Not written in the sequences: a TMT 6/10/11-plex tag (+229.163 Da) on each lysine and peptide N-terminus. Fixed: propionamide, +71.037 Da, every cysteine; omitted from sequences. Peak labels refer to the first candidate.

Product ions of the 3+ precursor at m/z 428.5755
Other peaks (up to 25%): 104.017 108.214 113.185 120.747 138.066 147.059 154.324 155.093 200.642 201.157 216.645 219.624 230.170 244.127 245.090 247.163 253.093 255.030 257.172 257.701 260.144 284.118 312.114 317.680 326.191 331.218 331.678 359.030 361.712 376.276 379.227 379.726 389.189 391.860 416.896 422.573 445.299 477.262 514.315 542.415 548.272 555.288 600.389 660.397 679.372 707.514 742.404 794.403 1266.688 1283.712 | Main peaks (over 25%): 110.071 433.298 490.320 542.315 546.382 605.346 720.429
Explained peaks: 376.276: y1 | 433.298: y2 | 490.320: y3 | 605.346: y4 | 742.404: y5 | 331.218: b1 | 542.315: b3 | 679.372: b4 | 794.403: b5 | 331.678: b4-17^2 | 389.189: b5-17^2 | 514.315: a3 | 422.573: p-18^3 | 1283.712: p | 253.093: HD internal | 110.071: imm. H | 230.170: tag ion
Candidates, best first:
1. TPNHDGGK (very high, 99%)
Calculated monoisotopic mass: 1282.7035 Da; Precursor mass error: +0.9 ppm; Matched intensity: 60%; Bonds covered: 6 of 7; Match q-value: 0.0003; Taxon: Mus musculus; Precursor neutral mass: 1282.705 Da; Order not shown by the fragments: P2-N3

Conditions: The sample analysed here came from Mus musculus. Conditions of this sample: material: brain myelin; mixed conditions: wild type and FA2H knockout at 6, 13 and 17 months. Enzymatic digestion was performed using trypsin. Instrument of acquisition: LTQ Orbitrap Velos. These are deconvoluted peaks, so an ion of higher charge, the precursor included, can appear at its 1+ m/z.